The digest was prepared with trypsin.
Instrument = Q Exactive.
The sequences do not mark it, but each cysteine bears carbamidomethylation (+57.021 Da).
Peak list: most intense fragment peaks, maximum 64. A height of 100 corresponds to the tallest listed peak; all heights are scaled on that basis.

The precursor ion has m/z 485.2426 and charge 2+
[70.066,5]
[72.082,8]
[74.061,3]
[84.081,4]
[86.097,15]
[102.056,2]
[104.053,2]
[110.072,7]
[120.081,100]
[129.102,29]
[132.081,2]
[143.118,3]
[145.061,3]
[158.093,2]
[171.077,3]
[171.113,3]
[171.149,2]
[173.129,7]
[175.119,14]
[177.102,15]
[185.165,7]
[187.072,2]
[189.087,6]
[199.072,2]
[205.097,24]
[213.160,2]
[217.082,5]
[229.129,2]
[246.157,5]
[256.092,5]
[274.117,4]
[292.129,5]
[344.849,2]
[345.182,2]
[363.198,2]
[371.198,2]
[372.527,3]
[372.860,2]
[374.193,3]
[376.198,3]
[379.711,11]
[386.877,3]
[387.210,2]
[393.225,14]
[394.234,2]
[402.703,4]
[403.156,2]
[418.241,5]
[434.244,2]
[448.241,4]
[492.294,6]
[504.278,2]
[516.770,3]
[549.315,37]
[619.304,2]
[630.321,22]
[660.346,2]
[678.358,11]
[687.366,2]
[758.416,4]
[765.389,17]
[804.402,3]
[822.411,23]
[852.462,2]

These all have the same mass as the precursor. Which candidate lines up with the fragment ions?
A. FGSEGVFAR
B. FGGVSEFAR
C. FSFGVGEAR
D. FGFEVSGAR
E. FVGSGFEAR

The answer is A. Matched ions (b and y): 10 for A, 6 for B, 3 for C, 5 for D and 3 for E.

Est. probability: 99%
Fragment matches: 72.082 (imm. V); 102.056 (imm. E); 120.081 (imm. F); 145.061 (int(GS)); 158.093 (y1-NH3); 175.119 (y1); 177.102 (a2); 187.072 (int(EG)); 189.087 (int(SE-CO)); 199.072 (int(SE-H2O)); 205.097 (b2); 217.082 (int(SE)); 229.129 (y2-NH3); 246.157 (y2); 274.117 (b3-H2O); 292.129 (b3); 374.193 (y7-H2O++); 376.198 (y3-NH3); 393.225 (y3); 402.703 (y8-H2O++); 492.294 (y4); 549.315 (y5); 660.346 (y6-H2O); 678.358 (y6); 765.389 (y7); 804.402 (y8-H2O); 822.411 (y8)